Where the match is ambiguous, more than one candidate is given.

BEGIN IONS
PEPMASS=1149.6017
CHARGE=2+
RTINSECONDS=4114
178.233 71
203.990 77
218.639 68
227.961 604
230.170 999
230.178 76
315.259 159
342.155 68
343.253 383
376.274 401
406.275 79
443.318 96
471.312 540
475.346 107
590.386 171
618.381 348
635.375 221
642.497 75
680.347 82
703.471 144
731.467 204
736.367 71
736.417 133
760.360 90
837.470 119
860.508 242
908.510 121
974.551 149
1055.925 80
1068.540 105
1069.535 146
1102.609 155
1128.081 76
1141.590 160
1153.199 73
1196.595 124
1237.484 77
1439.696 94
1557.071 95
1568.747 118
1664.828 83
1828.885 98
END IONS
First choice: [TMT6plex]-IQFLENQQC[Carbamidomethyl]ATTC[Carbamidomethyl]VK[TMT6plex] 99%
Mods: a TMT 6/10/11-plex tag on the N-terminus, carbamidomethylation on C9, carbamidomethylation on C13 and a TMT 6/10/11-plex tag on K15
Precursor mass error: -1.1 ppm
Bond coverage: 14 of 14
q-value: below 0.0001
Taxon: Drosophila melanogaster
Precursor neutral mass: 2297.189 Da
Fragment annotation:
230.170 tag ion
315.259 a(1)
343.253 b(1)
376.274 y(1)
443.318 a(2)
471.312 b(2)
475.346 y(2)
590.386 a(3)
618.381 b(3)
635.375 y(3)
703.471 a(4)
731.467 b(4)
736.417 y(4)
837.470 y(5)
860.508 b(5)
908.510 y(6)
974.551 b(6)
1068.540 y(7)
1102.609 b(7)
1196.595 y(8)

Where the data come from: Species of origin: Drosophila melanogaster. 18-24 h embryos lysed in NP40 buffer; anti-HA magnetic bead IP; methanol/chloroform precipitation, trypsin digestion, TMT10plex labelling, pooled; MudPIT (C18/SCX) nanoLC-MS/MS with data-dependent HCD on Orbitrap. Experimental condition: material: embryos; time: 18-24 h after egg laying; extract: anti-HA immunoprecipitation; mixed conditions: BRWD3-HA IP and Oregon-R control IP, 3 replicates each. Protease for the digest: trypsin. Fragment spectra were generated by HCD and measured on Orbitrap Fusion.